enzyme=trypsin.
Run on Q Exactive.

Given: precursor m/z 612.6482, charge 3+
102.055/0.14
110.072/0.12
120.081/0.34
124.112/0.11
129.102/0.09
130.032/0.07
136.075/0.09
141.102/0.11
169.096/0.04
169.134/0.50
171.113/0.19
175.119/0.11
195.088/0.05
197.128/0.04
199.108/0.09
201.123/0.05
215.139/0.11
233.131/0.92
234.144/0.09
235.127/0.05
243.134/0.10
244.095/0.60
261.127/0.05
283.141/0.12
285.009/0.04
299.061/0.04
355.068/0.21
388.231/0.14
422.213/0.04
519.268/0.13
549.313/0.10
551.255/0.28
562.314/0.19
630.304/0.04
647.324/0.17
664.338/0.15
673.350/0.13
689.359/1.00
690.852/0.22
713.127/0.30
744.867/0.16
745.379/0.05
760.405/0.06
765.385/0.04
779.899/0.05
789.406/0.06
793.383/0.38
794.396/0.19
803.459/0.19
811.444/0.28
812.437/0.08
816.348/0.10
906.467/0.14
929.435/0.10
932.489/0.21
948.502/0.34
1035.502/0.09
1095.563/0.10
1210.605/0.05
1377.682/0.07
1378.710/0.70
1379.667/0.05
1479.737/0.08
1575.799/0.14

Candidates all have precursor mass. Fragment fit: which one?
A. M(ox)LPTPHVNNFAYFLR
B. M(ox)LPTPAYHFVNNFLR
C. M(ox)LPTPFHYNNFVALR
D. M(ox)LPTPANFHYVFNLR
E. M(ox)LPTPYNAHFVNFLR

The answer is D. The number of matched b and y ions is 6 for A, 6 for B, 5 for C, 9 for D and 6 for E.

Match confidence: 99%
Ion assignments: imm. H 110.072; imm. F 120.081; imm. Y 136.075; y1 175.119; b2-CH4SO 197.128; a2 233.131; b2 261.127; internal-PAN 283.141; y4 549.313; y11(2+) 689.359; y13-NH3(2+) 779.899; y6 811.444; y7 948.502; y8 1095.563; y11 1377.682; y13 1575.799